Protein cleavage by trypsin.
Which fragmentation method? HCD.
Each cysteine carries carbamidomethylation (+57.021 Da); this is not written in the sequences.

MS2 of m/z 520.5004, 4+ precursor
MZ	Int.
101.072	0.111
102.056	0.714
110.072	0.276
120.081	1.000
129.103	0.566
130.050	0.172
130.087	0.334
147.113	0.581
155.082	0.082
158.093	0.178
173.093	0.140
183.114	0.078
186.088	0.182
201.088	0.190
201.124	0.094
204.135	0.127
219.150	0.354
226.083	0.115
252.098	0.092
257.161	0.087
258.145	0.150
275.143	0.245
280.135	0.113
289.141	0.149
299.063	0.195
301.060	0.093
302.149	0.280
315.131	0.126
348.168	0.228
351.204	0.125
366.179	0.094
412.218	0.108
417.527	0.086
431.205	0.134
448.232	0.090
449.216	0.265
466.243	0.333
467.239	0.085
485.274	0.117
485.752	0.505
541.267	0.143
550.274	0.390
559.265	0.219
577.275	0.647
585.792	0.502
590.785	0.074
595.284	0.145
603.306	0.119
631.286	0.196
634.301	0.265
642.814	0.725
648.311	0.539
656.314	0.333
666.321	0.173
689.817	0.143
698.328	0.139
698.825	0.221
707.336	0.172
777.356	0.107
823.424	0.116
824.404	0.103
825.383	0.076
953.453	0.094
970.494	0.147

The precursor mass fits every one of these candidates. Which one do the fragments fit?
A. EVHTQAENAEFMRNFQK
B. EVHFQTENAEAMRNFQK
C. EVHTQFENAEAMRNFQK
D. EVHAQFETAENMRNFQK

A. How many b and y ions does each candidate match? 12 for A, 5 for B, 6 for C and 5 for D.

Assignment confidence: high
Fragment assignments:
- 101.07: immonium Q
- 102.06: a1
- 110.07: immonium H
- 120.08: immonium F
- 129.10: y1-H2O
- 130.09: y1-NH3
- 147.11: y1
- 158.09: internal NA-CO
- 173.09: internal AE-CO
- 186.09: internal NA
- 201.09: internal AE
- 201.12: a2
- 257.16: y2-H2O
- 258.15: y2-NH3
- 289.14: b5-H2O++
- 315.13: internal AEN
- 348.17: b3-H2O
- 366.18: b3
- 412.22: y6++
- 449.22: b4-H2O
- 466.24: internal VHTQ
- 485.75: y7++
- 541.27: y8-H2O++
- 550.27: y8++
- 577.28: b5-H2O
- 585.79: y9++
- 595.28: b5
- 634.30: y10-NH3++
- 642.81: y10++
- 648.31: b6-H2O
- 666.32: b6
- 698.33: y11-H2O++
- 698.83: y11-NH3++
- 707.34: y11++
- 777.36: b7-H2O
- 823.42: y6
- 970.49: y7